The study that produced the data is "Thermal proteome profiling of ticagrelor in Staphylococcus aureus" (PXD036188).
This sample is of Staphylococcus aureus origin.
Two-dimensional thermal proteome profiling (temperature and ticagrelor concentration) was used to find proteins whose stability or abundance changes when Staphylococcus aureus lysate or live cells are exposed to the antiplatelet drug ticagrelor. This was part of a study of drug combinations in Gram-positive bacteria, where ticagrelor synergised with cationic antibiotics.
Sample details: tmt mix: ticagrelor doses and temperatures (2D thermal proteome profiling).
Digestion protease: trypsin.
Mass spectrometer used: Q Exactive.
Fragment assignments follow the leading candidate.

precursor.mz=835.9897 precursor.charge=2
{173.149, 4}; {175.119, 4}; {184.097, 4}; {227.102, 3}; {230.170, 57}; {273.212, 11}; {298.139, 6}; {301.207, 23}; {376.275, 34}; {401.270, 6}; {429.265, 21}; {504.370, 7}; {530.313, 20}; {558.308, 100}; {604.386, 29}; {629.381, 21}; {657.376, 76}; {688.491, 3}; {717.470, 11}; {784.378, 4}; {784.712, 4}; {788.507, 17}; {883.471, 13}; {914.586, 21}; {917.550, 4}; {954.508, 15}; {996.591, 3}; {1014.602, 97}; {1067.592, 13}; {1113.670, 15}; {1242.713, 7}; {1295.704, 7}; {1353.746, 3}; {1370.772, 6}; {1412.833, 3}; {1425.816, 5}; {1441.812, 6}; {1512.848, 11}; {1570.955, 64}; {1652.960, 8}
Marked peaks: 376.275 [y1], 604.386 [y2], 717.470 [y3], 788.507 [y4], 917.550 [y5], 1014.602 [y6], 1113.670 [y7], 1242.713 [y8], 1370.772 [y9], 301.207 [b1], 429.265 [b2], 558.308 [b3], 657.376 [b4], 883.471 [b6], 954.508 [b7], 1067.592 [b8], 1295.704 [b9], 996.591 [y6-18], 1353.746 [y9-17], 273.212 [a1], 401.270 [a2], 530.313 [a3], 629.381 [a4], 227.102 [int. PE], 298.139 [int. PEA], 230.170 [cleaved tag]
Top hit: (+229.16)-AQEVPEAIK(+100.02)K(+229.16) (very likely, 90%)
PTMs: a TMT 6/10/11-plex tag on the N-terminus, succinylation on K9 and a TMT 6/10/11-plex tag on K10 | Calculated monoisotopic mass: 1669.9656 Da | Backbone bonds with an ion: 9 of 9 | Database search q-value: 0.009 | Protein's organism: Staphylococcus aureus | Neutral mass: 1669.965 Da